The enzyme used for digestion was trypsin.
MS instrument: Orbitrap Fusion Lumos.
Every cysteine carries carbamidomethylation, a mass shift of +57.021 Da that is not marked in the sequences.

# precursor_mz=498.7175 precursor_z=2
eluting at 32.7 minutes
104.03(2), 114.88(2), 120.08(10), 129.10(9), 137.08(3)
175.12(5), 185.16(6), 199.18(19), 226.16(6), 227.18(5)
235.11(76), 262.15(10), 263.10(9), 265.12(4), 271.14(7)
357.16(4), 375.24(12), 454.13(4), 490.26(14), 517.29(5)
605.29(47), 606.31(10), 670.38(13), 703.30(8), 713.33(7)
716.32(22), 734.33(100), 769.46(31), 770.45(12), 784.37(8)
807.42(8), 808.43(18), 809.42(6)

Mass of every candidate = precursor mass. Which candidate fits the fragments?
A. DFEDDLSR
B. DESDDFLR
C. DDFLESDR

(A)

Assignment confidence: 99%
Peaks accounted for:
120.08 imm. F
175.12 y1
235.11 a2
262.15 y2
263.10 b2
375.24 y3
490.26 y4
605.29 y5
716.32 y6-H2O
734.33 y6